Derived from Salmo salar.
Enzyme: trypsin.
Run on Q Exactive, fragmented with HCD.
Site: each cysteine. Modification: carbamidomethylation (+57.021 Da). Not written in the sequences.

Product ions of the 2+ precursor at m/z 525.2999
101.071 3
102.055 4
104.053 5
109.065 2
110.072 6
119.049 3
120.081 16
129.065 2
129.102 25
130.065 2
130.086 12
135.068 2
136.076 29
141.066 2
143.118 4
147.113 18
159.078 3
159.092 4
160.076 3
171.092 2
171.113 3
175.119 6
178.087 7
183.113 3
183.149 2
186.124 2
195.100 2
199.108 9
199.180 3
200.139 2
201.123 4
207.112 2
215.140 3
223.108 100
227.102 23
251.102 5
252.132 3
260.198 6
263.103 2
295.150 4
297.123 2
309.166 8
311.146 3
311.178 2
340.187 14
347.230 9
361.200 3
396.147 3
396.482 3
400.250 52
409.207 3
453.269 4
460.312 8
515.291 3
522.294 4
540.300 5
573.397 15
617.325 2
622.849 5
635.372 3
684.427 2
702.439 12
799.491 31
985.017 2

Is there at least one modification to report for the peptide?
No, none.

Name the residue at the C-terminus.
Lysine (K)

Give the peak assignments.
223.11 is a2, 400.25 is y7^2, 799.49 is y7, 136.08 is Imm-Y, 129.10 is y1-18, 227.10 is internal-PE, 147.11 is y1, 573.40 is y5, 340.19 is internal-PEI, 702.44 is y6, 130.09 is y1-17, 199.11 is internal-PE-28, 347.23 is y3, 460.31 is y4, 260.20 is y2, 251.10 is b2, 540.30 is internal-PEILS, 453.27 is internal-PEIL, 102.06 is Imm-E, 201.12 is internal-LS, 183.11 is internal-LS-18, 684.43 is y6-18

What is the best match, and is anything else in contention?
1. SYPEILSLK: 0.99

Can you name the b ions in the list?
b2.

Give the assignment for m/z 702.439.
The peak at m/z 702.439 is the ion y6, which here means the last 6 residues (EILSLK), charge 1+.